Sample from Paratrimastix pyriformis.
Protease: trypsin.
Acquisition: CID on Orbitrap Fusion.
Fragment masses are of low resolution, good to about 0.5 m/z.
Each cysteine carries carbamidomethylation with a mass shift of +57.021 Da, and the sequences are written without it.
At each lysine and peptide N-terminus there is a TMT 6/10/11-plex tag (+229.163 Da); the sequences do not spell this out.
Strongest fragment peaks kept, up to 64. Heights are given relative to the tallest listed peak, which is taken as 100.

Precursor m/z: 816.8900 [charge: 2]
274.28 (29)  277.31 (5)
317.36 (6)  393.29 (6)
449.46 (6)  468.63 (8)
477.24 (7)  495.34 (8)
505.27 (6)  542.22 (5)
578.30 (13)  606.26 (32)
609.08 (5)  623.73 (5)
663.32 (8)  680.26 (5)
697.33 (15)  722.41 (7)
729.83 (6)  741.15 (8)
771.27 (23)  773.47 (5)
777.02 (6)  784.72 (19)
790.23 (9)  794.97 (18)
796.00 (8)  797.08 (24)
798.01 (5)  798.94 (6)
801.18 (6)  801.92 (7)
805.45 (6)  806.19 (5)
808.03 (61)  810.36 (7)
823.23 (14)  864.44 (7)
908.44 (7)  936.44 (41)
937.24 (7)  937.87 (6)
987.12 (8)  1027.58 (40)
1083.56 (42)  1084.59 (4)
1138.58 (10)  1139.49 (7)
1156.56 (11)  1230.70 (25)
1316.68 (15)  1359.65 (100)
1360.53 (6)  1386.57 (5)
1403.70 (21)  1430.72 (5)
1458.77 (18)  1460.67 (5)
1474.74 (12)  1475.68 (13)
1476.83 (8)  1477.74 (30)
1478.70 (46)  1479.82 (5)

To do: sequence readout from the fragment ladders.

With m/z 816.8900 and charge 2+, the precursor has a neutral mass of 1631.765 Da.

y series, read from the C-terminus, starting from water plus a proton (19.018):
y2 274.28: +255.26 = a gap that fits R + V (order open)
y? 697.33: +423.05 = a gap of unknown composition
y? 1027.58: +330.25 = a gap of unknown composition
y? 1156.56: +128.98 = E
y? 1316.68: +160.12 = C(+57.02)
Final y -> MH+: 316.09 = S with the terminal +229.16

b fragments, read from the N-terminus, starting with one proton (1.007):
b1 317.36: +316.35 = S with the terminal +229.16
b2 477.24: +159.88 = C(+57.02)
b3 606.26: +129.02 = E
b4 663.32: +57.06 = G
b6 936.44: +273.12 = a gap that fits C(+57.02) + L/I, or S + W (order open)
b7 1083.56: +147.12 = F
b8 1230.70: +147.14 = F
b9 1359.65: +128.95 = E
b10 1458.77: +99.12 = V
From the final b ion to the full peptide (MH+, water subtracted): 155.99 = R

Reading, N- to C-terminus: SCEG[273.12]FFEVR (unresolved stretches are given as masses).

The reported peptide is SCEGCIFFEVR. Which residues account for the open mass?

The gap of 273.12 is C[Carbamidomethyl]I, calculated 273.115.
The whole peptide comes to 1631.764 Da, against 1631.765 measured.

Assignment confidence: 99%
Assigned peaks:
| m/z | ion |
|---|---|
| 1359.65 | b9 |
| 808.03 | parent-18^2+ |
| 1083.56 | b7 |
| 936.44 | b6 |
| 1027.58 | y8 |
| 606.26 | b3 |
| 274.28 | y2 |
| 1230.70 | b8 |
| 1458.77 | b10 |
| 697.33 | y5 |
| 1316.68 | y10 |
| 578.30 | a3 |
| 1156.56 | y9 |
| 1138.58 | y9-18 |
| 663.32 | b4 |
| 477.24 | b2 |
| 908.44 | a6 |
| 317.36 | b1 |
| 1360.53 | b9 isotope |
| 805.45 | b5-18 |
| 505.27 | y8-18^2+ |
| 1430.72 | a10 |
| 1084.59 | b7 isotope |